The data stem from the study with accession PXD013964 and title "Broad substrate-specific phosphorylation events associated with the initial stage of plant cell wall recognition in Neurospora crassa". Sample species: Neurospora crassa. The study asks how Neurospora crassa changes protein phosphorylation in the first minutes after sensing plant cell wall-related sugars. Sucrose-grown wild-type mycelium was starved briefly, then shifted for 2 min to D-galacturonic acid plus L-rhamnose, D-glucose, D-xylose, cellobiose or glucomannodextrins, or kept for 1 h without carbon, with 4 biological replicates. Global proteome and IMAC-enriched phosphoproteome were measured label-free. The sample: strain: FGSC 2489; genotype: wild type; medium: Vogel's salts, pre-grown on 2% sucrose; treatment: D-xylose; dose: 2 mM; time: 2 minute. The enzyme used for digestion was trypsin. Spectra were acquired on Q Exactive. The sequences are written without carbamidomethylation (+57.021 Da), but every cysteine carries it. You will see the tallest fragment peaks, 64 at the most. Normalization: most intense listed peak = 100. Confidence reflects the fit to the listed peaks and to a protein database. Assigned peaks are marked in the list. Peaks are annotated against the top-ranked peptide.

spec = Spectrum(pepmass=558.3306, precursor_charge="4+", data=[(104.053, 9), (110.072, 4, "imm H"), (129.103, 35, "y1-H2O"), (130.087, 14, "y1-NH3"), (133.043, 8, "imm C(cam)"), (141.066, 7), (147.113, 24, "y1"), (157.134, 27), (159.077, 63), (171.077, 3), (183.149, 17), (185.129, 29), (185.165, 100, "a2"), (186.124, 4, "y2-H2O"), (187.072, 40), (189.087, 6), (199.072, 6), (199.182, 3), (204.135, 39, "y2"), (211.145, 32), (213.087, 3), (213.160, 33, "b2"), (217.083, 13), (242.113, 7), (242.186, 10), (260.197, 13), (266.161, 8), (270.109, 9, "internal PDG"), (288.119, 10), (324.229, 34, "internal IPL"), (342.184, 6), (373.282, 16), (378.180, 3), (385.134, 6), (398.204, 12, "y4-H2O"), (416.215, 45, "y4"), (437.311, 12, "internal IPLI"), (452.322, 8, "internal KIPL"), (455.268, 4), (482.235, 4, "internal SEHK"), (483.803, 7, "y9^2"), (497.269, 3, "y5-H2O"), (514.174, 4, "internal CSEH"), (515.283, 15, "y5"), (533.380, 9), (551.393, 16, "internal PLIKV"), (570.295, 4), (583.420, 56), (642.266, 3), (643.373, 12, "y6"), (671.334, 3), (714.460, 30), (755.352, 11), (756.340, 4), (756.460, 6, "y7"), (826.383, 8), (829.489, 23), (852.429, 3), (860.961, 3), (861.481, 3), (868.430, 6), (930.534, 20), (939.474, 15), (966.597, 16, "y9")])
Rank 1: LVIALCSEHKIPLIKVPDGK
Probability: 0.90
Precursor mass error: +0.6 ppm
Matched intensity: 46%
Bond coverage: 8 of 19
Protein: 40S ribosomal protein S12 (NCU06432, Q7RV74)
Organism: Neurospora crassa
Precursor neutral mass: 2229.293 Da
Residues whose order the peaks leave open: L1-V2, I3-I11, P12-L13, P17-D18